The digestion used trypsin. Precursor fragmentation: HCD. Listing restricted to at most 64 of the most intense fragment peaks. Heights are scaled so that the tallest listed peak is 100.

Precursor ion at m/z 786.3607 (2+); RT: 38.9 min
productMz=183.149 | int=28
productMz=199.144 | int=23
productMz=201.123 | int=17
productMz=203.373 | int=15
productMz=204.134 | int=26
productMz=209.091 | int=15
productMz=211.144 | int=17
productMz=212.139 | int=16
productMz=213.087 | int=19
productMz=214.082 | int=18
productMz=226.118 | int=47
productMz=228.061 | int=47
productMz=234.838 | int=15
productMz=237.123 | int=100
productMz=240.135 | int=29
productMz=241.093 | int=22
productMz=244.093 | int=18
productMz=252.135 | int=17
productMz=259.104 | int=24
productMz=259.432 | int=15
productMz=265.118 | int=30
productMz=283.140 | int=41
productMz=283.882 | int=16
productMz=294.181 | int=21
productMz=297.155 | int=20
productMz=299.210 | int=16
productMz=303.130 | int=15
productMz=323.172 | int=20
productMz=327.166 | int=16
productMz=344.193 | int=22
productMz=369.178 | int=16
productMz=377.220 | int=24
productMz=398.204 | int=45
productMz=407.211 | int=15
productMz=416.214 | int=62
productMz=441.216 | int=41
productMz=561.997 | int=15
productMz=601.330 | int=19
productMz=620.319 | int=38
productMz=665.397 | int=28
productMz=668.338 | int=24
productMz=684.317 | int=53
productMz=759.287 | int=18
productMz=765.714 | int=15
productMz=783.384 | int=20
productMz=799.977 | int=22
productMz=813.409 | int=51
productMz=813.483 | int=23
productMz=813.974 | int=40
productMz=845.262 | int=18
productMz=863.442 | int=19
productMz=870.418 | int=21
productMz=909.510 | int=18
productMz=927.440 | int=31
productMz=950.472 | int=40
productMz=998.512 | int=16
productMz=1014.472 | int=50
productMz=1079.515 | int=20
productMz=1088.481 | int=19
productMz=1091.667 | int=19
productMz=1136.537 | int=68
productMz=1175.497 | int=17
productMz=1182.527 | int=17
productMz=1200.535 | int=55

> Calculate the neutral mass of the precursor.
Take the m/z, subtract 1.00728, multiply what remains by 2, and you get 1570.707 Da.

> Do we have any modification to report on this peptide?
Yes, it is modified: oxidation on M14.

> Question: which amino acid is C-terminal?
K, that is, lysine.

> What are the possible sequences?
GGGSLGESGSVGWM(+15.99)FK
P(correct): 0.99
Alternative assignments: none

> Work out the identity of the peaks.
241.093 (b4-H2O) | 259.104 (b4) | 294.181 (y2) | 377.220 (y3-CH4SO) | 441.216 (y3) | 620.319 (y5-CH4SO) | 684.317 (y5) | 783.384 (y6) | 863.442 (y8-CH4SO) | 870.418 (y7) | 927.440 (y8) | 950.472 (y9-CH4SO) | 1014.472 (y9) | 1079.515 (y10-CH4SO) | 1136.537 (y11-CH4SO) | 1182.527 (y11-H2O) | 1200.535 (y11)
Probable co-eluting peptide: LEGRPDLKPLPLPQAPPQPQGVPDGKPDGK (4+), giving 204.134 (y2) | 416.214 (y4) | 601.330 (y6) | 668.338 (b6) | 813.409 (y8) | 909.510 (b8)